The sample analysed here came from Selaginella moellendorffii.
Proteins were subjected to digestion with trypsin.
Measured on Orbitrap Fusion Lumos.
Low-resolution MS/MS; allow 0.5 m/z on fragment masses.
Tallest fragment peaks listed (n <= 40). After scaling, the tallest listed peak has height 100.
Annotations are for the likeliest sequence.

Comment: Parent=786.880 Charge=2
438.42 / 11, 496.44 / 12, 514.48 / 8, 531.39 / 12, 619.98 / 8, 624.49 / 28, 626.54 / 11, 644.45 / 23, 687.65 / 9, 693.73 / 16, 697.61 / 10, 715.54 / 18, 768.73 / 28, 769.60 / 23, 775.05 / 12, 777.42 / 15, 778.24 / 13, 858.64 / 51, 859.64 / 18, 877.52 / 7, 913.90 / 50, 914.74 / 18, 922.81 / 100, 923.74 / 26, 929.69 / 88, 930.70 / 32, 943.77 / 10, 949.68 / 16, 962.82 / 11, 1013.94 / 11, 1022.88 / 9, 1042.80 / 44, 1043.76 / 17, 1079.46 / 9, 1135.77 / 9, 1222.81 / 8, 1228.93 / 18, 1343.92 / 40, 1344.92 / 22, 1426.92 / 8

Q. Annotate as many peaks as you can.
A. 929.69 (y8), 858.64 (y7), 1042.80 (y9), 1343.92 (y11), 930.70 (y8 M+1), 624.49 (y5), 644.45 (b5), 1344.92 (y11 M+1), 1228.93 (y10), 859.64 (y7 M+1), 715.54 (b6), 1043.76 (y9 M+1), 949.68 (b8), 531.39 (b4), 438.42 (y4), 626.54 (b5-18), 697.61 (b6-18), 1135.77 (b9), 1426.92 (b12), 1222.81 (b10), 514.48 (b4-17)

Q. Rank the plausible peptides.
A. TQDWLAAYWSGFK
Confidence: 0.99

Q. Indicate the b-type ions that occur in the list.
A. b4, b5, b6, b8, b9, b10 and b12.

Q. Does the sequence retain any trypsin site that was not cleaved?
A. No.